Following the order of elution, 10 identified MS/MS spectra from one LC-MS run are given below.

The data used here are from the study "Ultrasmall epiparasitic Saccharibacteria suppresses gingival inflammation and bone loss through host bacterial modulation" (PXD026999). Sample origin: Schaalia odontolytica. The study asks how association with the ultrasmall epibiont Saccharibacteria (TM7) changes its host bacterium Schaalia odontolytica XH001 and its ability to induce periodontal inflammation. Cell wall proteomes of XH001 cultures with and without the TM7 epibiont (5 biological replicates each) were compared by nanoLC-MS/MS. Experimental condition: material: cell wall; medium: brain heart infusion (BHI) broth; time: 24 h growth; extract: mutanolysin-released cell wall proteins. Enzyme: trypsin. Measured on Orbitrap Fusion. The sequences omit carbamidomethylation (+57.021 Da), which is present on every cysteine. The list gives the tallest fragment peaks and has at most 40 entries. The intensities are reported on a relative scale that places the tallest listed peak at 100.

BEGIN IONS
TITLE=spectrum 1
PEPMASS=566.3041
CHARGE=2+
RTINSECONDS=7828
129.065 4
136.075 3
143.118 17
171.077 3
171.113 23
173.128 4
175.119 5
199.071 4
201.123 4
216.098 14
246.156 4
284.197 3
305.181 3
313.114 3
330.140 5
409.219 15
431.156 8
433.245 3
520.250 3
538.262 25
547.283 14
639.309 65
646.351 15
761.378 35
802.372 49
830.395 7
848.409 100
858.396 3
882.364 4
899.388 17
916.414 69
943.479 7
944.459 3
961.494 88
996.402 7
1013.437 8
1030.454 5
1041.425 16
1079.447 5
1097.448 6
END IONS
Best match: AVLSDVNQASK [almost certain]
PTMs: none | Calculated mass: 1130.5932 Da | Backbone bonds with an ion: 7 of 10 | Organism: Schaalia odontolytica
Fragment annotation: {"a2": 143.118, "b2": 171.113, "int(LS-CO)": 173.128, "int(LS)": 201.123, "b3": 284.197, "y3": 305.181, "y4": 433.245, "y5": 547.283, "y6": 646.351, "y7": 761.378, "y8-H2O": 830.395, "y8": 848.409, "y9-H2O": 943.479, "y9-NH3": 944.459, "y9": 961.494}

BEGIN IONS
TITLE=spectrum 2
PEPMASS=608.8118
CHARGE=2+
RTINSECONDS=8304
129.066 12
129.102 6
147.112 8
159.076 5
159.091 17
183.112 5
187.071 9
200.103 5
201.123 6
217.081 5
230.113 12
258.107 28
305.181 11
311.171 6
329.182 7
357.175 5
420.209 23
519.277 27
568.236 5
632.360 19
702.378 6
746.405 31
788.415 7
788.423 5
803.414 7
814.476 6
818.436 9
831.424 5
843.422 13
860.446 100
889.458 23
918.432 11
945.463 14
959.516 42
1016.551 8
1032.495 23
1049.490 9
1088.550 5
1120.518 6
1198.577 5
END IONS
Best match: AGEVNNLVDSAK [almost certain]
PTMs: none | Calculated mass: 1215.6095 Da | Backbone bonds with an ion: 9 of 11 | Organism: Schaalia odontolytica
Fragment annotation: {"b2": 129.066, "y1-H2O": 129.102, "y1": 147.112, "int(SA)": 159.076, "int(GE)": 187.071, "y2-NH3": 201.123, "a3": 230.113, "b3": 258.107, "y3": 305.181, "a4": 329.182, "b4": 357.175, "y4": 420.209, "y5": 519.277, "b6-NH3": 568.236, "y6": 632.360, "y7": 746.405, "y8-NH3": 843.422, "y8": 860.446, "y9": 959.516, "y10": 1088.550}

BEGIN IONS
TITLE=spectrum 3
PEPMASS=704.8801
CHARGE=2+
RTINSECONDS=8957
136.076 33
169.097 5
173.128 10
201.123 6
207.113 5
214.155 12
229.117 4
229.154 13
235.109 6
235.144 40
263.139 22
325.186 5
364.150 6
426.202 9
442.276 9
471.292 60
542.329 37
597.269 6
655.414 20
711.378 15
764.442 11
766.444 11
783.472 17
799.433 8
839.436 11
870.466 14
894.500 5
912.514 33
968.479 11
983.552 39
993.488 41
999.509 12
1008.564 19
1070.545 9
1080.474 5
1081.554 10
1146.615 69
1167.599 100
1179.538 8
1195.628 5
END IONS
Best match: YVYAEQIAPNLK [almost certain]
PTMs: none | Calculated mass: 1407.7398 Da | Backbone bonds with an ion: 7 of 11 | Organism: Schaalia odontolytica
Fragment annotation: {"imm Y": 136.076, "int(AP)": 169.097, "int(YA-CO)": 207.113, "int(YA)": 235.109, "a2": 235.144, "b2": 263.139, "int(PNL)": 325.186, "int(YAE)": 364.150, "b3": 426.202, "y4": 471.292, "y5": 542.329, "y6": 655.414, "y7-NH3": 766.444, "y7": 783.472, "y8-H2O": 894.500, "y8": 912.514, "y9": 983.552, "y10": 1146.615}

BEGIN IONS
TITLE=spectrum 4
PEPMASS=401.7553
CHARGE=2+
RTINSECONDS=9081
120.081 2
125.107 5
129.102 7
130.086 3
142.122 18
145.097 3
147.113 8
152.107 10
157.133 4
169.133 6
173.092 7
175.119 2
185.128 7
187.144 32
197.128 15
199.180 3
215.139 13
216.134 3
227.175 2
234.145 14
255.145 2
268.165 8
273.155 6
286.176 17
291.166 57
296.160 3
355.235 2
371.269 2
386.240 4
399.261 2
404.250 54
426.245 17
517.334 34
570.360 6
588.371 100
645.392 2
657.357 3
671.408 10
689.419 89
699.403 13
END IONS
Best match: LTALIGSK [almost certain]
PTMs: none | Calculated mass: 801.4960 Da | Backbone bonds with an ion: 7 of 7
Fragment annotation: {"y1-H2O": 129.102, "y1-NH3": 130.086, "int(TA-CO)": 145.097, "y1": 147.113, "int(AL-CO)": 157.133, "int(TA)": 173.092, "int(AL)": 185.128, "a2": 187.144, "b2-H2O": 197.128, "int(LI-CO)": 199.180, "b2": 215.139, "y2-H2O": 216.134, "int(LI)": 227.175, "y2": 234.145, "b3-H2O": 268.165, "y3-H2O": 273.155, "b3": 286.176, "y3": 291.166, "int(ALIG)": 355.235, "y4-H2O": 386.240, "b4": 399.261, "y4": 404.250, "y5": 517.334, "y6-H2O": 570.360, "y6": 588.371, "y7-H2O": 671.408, "y7": 689.419}

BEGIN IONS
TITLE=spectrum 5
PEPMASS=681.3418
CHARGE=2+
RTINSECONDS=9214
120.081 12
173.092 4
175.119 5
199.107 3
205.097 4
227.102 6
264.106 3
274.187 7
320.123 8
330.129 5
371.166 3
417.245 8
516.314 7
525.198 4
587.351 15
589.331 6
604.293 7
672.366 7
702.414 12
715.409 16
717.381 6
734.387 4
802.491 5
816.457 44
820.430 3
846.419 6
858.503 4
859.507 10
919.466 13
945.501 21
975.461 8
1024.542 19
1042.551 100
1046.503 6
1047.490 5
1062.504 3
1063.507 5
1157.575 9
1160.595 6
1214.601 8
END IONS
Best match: FGDPETQAVLER [almost certain]
PTMs: none | Calculated mass: 1360.6623 Da | Backbone bonds with an ion: 10 of 11 | Organism: Schaalia odontolytica
Fragment annotation: {"imm F": 120.081, "y1": 175.119, "int(PE-CO)": 199.107, "b2": 205.097, "int(PE)": 227.102, "b3": 320.123, "y3": 417.245, "y4": 516.314, "y5": 587.351, "y6": 715.409, "y7": 816.457, "y8": 945.501, "y9-H2O": 1024.542, "y9": 1042.551, "y10": 1157.575, "y11": 1214.601}

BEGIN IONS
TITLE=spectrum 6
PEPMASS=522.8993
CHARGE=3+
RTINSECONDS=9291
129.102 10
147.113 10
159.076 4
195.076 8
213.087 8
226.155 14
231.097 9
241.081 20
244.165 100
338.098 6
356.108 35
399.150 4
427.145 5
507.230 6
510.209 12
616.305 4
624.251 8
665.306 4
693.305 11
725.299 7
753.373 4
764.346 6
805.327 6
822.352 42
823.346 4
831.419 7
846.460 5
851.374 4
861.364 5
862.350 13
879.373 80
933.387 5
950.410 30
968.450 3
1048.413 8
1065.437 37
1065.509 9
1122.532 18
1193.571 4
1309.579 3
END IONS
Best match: EEDAGPTNHWADPK [almost certain]
PTMs: none | Calculated mass: 1565.6746 Da | Backbone bonds with an ion: 8 of 13 | Organism: Schaalia odontolytica
Fragment annotation: {"y1-H2O": 129.102, "y1": 147.113, "y2-H2O": 226.155, "a2": 231.097, "b2-H2O": 241.081, "y2": 244.165, "b3-H2O": 356.108, "b4-H2O": 427.145, "int(HWAD)": 510.209, "y5": 616.305, "y6": 753.373, "y8": 968.450, "y9": 1065.509, "y10": 1122.532, "y11": 1193.571}

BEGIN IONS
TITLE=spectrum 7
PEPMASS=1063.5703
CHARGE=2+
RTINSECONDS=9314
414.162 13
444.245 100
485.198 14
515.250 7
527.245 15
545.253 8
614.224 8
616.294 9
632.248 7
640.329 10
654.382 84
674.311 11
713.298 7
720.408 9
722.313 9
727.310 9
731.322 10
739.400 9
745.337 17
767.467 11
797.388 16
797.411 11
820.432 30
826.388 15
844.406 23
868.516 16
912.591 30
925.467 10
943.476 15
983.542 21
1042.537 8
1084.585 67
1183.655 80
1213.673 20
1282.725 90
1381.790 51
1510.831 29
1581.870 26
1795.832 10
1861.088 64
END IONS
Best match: LSESGAAEVVVTDTLPIPAEK [almost certain]
PTMs: none | Calculated mass: 2125.1154 Da | Backbone bonds with an ion: 11 of 20 | Organism: Schaalia odontolytica
Fragment annotation: {"y4": 444.245, "b6-H2O": 527.245, "b6": 545.253, "b7": 616.294, "y6": 654.382, "b8": 745.337, "y7": 767.467, "b9-H2O": 826.388, "b9": 844.406, "y8": 868.516, "b10-H2O": 925.467, "b10": 943.476, "y9": 983.542, "b11": 1042.537, "y10": 1084.585, "y11": 1183.655, "y12": 1282.725, "y13": 1381.790, "y14": 1510.831, "y15": 1581.870}

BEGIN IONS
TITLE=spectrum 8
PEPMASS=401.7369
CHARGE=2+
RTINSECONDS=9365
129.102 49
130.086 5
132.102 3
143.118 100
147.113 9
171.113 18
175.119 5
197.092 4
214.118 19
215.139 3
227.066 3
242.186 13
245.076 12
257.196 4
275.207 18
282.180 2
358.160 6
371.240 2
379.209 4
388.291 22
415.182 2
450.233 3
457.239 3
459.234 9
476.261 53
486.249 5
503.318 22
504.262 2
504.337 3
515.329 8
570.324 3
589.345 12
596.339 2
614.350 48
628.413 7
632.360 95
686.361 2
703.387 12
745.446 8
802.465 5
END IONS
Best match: GLEDLKK [almost certain]
PTMs: none | Calculated mass: 801.4596 Da | Backbone bonds with an ion: 6 of 6
Fragment annotation: {"y1-H2O": 129.102, "y1-NH3": 130.086, "a2": 143.118, "y1": 147.113, "b2": 171.113, "int(ED-H2O)": 227.066, "int(LK)": 242.186, "int(ED)": 245.076, "y2-H2O": 257.196, "y2": 275.207, "int(LED)": 358.160, "y3": 388.291, "b4": 415.182, "y4": 503.318, "y5-H2O": 614.350, "y5": 632.360, "y6": 745.446, "p": 802.465}

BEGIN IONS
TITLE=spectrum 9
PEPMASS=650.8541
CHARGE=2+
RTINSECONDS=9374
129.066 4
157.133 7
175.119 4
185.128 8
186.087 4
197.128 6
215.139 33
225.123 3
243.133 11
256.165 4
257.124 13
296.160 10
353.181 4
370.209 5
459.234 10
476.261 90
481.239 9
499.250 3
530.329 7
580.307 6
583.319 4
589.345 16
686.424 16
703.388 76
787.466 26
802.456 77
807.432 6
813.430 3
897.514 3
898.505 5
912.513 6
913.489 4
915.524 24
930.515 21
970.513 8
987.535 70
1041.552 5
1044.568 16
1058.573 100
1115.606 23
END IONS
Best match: EIAGQVNIPGFR [almost certain]
PTMs: none | Calculated mass: 1299.6935 Da | Backbone bonds with an ion: 8 of 11 | Organism: Schaalia odontolytica
Fragment annotation: {"int(AG)": 129.066, "int(IA-CO)": 157.133, "y1": 175.119, "int(IA)": 185.128, "int(GQ)": 186.087, "a2": 215.139, "b2-H2O": 225.123, "b2": 243.133, "int(AGQ)": 257.124, "b3-H2O": 296.160, "b4-H2O": 353.181, "int(IAGQ)": 370.209, "y4-NH3": 459.234, "y4": 476.261, "b5-H2O": 481.239, "b5": 499.250, "b6-H2O": 580.307, "y5": 589.345, "y6": 703.388, "y7": 802.456, "b8-H2O": 807.432, "y8-NH3": 913.489, "y8": 930.515, "y9-NH3": 970.513, "y9": 987.535, "y10-NH3": 1041.552, "y10": 1058.573}

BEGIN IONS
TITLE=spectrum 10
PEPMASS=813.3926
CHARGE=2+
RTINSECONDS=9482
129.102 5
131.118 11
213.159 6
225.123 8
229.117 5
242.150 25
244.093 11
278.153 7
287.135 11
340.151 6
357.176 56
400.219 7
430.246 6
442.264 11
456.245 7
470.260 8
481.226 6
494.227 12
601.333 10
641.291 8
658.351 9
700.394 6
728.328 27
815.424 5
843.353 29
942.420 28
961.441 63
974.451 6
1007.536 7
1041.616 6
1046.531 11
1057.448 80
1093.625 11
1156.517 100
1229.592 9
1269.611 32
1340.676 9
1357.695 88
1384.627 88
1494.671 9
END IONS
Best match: LQDIVDVDSFTDMK [almost certain]
PTMs: none | Calculated mass: 1624.7654 Da | Backbone bonds with an ion: 10 of 13
Fragment annotation: {"y1-H2O": 129.102, "int(IV)": 213.159, "b2-NH3": 225.123, "int(DI)": 229.117, "b2": 242.150, "int(QD)": 244.093, "y2": 278.153, "b3-NH3": 340.151, "b3": 357.176, "a4": 442.264, "int(QDIV)": 456.245, "b4": 470.260, "y4": 494.227, "y5": 641.291, "y6": 728.328, "y7": 843.353, "y8": 942.420, "y9": 1057.448, "y10": 1156.517, "y11": 1269.611, "y12": 1384.627, "y13-H2O": 1494.671}